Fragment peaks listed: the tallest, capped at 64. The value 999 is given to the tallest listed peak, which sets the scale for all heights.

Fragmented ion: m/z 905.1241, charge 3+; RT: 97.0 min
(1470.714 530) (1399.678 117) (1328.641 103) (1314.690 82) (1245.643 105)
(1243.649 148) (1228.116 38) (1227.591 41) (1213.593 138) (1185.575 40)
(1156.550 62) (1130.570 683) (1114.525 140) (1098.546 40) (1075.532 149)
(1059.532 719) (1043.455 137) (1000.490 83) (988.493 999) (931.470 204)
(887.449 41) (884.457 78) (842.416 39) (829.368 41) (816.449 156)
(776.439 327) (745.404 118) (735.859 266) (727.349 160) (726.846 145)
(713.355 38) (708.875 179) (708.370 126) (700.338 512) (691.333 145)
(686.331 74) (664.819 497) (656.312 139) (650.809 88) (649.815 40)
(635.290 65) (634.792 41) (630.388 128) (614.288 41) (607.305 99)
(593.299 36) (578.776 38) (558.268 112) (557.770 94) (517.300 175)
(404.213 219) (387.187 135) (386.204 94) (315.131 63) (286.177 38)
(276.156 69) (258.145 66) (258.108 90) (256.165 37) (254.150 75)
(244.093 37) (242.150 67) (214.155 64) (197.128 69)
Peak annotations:
  276.156 y2 +EK
  404.213 y3 +Q
  517.300 y4 +L
  630.388 y5 +L
  745.404 y6 +D
  816.449 y7 +A
  931.470 y8 +D
  988.493 y9 +G
  1059.532 y10 +A
  1130.570 y11 +A
  1243.649 y12 +I
  1314.690 y13 +A
  286.177 b3 +TAL
  1000.490 b9
  1114.525 b10 +N
  557.770 b10 2+
  1213.593 b11 +V
  607.305 b11 2+
  1328.641 b12 +D
  664.819 b12 2+
  1399.678 b13 +A
  700.338 b13 2+
  1470.714 b14 +A
  735.859 b14 2+
  258.145 y2-H2O
  386.204 y3-H2O
  387.187 y3-NH3
  656.312 b12-NH3 2+
  691.333 b13-H2O 2+
  726.846 b14-H2O 2+
  727.349 b14-NH3 2+
  214.155 internal LQ-CO
  242.150 internal LQ
  244.093 internal EN
  256.165 internal AAI
  258.108 internal QE
  315.131 internal AAGD
  558.268 b10 2+ M+1
Candidate sequences:
1. TALGLMHFENVDAAIAAGDADLLQEK, 99%
Modified residues: none
Molecular formula: C118H189N31O40S
Monoisotopic mass: 2712.3429 Da
Precursor mass error: +2.8 ppm
Intensity explained: 79%
Bond coverage: 17 of 25
Stretches of unproven order: T1-L3, G4-E9, E25-K26

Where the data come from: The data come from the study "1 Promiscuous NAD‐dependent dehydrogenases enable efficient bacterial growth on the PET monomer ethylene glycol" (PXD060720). Organism of origin: Paracoccus denitrificans SD1. Recorded for this sample: material: cells. Digestion enzyme: trypsin. Precursors were fragmented using HCD; instrument: Orbitrap Exploris 480.